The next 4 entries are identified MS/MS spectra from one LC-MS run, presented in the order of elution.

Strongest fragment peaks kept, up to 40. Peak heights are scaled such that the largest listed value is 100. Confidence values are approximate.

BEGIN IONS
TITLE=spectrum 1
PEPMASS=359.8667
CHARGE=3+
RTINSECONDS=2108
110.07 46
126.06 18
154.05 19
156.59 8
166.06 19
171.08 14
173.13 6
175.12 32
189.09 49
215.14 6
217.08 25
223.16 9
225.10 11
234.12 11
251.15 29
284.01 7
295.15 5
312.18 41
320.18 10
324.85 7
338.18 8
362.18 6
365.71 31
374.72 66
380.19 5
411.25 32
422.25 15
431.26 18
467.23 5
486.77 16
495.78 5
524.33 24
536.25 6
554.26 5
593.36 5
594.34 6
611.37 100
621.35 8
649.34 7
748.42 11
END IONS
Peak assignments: 175.12: y(1) +R; 312.18: y(2) +H; 156.59: y(2)^2; 411.25: y(3) +V; 524.33: y(4) +L; 611.37: y(5) +S; 748.42: y(6) +H; 374.72: y(6)^2; 431.26: y(7)^2 +I; 495.78: y(8)^2 +E; 217.08: b(2) +SE; 467.23: b(4) +IH; 554.26: b(5) +S; 295.15: y(2)-17; 593.36: y(5)-18; 594.34: y(5)-17; 365.71: y(6)-18^2; 422.25: y(7)-18^2; 486.77: y(8)-18^2; 536.25: b(5)-18; 649.34: b(6)-18; 189.09: a(2); 223.16: int IH-28; 225.10: int HS; 251.15: int IH; 338.18: int IHS; 362.18: int EIH-18; 380.19: int EIH; 110.07: immonium H
What it could be:
1. SEIHSLVHR, 99%
Modified residues: none
Source protein: Rho GTPase-activating protein 26 (ARHGAP26, Q9UNA1)
Position in protein: 487-495
Order not fixed by the main ion series: none

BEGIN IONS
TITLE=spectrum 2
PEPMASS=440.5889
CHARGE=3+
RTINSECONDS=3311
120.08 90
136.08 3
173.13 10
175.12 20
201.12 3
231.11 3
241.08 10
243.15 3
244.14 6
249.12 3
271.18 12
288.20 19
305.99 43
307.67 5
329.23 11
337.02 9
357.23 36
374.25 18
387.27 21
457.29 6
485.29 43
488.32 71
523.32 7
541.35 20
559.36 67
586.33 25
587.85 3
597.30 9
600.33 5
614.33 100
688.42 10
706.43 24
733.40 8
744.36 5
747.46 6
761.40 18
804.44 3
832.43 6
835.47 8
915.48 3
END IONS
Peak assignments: 175.12: y(1) +R; 288.20: y(2) +L; 387.27: y(3) +V; 488.32: y(4) +T; 559.36: y(5) +A; 706.43: y(6) +F; 835.47: y(7) +E; 244.14: b(2) +RS; 357.23: b(3) +L; 485.29: b(4) +Q; 243.15: b(4)^2; 614.33: b(5) +E; 307.67: b(5)^2; 761.40: b(6) +F; 832.43: b(7) +A; 271.18: y(2)-17; 541.35: y(5)-18; 688.42: y(6)-18; 597.30: b(5)-17; 329.23: a(3); 457.29: a(4); 586.33: a(5); 733.40: a(6); 804.44: a(7); 173.13: int SL-28; 201.12: int SL; 120.08: immonium F
What it could be:
1. RSLQEFATVLR, 99%
Modified residues: none
Source protein: Rho GTPase-activating protein 26 (ARHGAP26, Q9UNA1)
Position in protein: 85-95
Order not fixed by the main ion series: R1-S2

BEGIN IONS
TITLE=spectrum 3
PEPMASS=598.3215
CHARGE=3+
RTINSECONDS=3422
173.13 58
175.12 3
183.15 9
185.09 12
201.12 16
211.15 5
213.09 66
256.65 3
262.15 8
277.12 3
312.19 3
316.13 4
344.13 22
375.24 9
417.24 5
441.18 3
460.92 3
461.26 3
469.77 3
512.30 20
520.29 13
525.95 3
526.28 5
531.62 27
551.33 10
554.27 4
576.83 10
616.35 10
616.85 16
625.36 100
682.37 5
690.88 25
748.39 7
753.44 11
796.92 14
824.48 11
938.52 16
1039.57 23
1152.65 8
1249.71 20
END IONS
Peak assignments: 175.12: y(1) +R; 262.15: y(2) +S; 375.24: y(3) +L; 512.30: y(4) +H; 256.65: y(4)^2; 753.44: y(6) +QL; 824.48: y(7) +A; 938.52: y(8) +N; 469.77: y(8)^2; 1039.57: y(9) +T; 520.29: y(9)^2; 1152.65: y(10) +L; 576.83: y(10)^2; 1249.71: y(11) +P; 625.36: y(11)^2; 690.88: y(12)^2 +M; 748.39: y(13)^2 +D; 796.92: y(14)^2 +P; 531.62: y(14)^3; 201.12: b(2) +TV; 461.26: y(8)-17^2; 616.35: y(11)-18^2; 616.85: y(11)-17^2; 682.37: y(12)-17^2; 173.13: a(2); 183.15: int PL-28; 185.09: int PD-28; 211.15: int PL; 213.09: int PD; 312.19: int PLT; 344.13: int PDM; 441.18: int PDMP; 554.27: int PDMPL
What it could be:
1. TVPDMPLTNAQLHLSR, 99%
Modified residues: none
Source protein: Rho GTPase-activating protein 26 (ARHGAP26, Q9UNA1)
Position in protein: 570-585
Order not fixed by the main ion series: T1-V2, Q11-L12

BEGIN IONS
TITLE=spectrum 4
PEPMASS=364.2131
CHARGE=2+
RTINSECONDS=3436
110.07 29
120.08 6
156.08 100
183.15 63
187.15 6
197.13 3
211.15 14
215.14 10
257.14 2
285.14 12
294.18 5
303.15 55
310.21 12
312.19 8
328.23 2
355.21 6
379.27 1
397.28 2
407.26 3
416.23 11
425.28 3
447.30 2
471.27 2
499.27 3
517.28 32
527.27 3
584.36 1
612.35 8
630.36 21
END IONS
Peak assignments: 156.08: y(1) +H; 303.15: y(2) +F; 416.23: y(3) +L; 517.28: y(4) +T; 630.36: y(5) +L; 211.15: b(2) +PL; 312.19: b(3) +T; 425.28: b(4) +L; 285.14: y(2)-18; 499.27: y(4)-18; 612.35: y(5)-18; 294.18: b(3)-18; 407.26: b(4)-18; 183.15: a(2); 397.28: a(4); 355.21: p-18^2; 187.15: int LT-28; 197.13: int LT-18; 215.14: int LT; 310.21: int LTL-18; 328.23: int LTL; 110.07: immonium H; 120.08: immonium F
What it could be:
1. PLTLFH, 99%
Modified residues: none
Order not fixed by the main ion series: none

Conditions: The specimen is from Homo sapiens. The method of fragmentation was HCD.